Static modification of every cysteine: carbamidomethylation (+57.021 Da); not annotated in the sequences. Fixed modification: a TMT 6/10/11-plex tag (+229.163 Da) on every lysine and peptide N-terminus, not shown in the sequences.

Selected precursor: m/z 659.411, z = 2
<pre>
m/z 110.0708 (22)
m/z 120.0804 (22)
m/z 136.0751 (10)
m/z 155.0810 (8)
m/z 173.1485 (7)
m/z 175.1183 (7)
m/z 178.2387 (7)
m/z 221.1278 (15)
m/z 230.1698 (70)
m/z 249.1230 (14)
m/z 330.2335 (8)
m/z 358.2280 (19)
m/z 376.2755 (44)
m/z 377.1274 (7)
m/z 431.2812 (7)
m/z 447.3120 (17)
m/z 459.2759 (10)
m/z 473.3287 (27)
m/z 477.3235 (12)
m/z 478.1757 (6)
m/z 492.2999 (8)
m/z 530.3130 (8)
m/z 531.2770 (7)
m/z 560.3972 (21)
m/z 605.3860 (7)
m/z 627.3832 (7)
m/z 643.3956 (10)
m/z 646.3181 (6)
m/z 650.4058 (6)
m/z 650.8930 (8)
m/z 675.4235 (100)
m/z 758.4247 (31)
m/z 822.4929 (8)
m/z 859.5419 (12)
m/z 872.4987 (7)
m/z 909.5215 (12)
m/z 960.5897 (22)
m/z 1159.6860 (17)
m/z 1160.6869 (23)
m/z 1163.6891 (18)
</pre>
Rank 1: QTALDIAK 0.99
Chemical formula: C53[13C]8H106N12[15N]2O17; Bonds covered: 7 of 7; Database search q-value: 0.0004; Precursor neutral mass: 1316.807 Da
Assignments:
230.1698	cleaved tag
330.2335	a1
358.2280	b1
376.2755	y1
431.2812	a2
447.3120	y2
459.2759	b2
530.3130	b3
560.3972	y3
643.3956	b4
650.4058	precursor-18^2
650.8930	precursor-17^2
675.4235	y4
758.4247	b5
859.5419	y6
960.5897	y7

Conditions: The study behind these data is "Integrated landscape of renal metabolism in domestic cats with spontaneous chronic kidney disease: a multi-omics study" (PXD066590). The material is from Felis catus. Sample details: material: kidney cortex. Proteolysis was carried out with trypsin. Recorded on Orbitrap Fusion Lumos.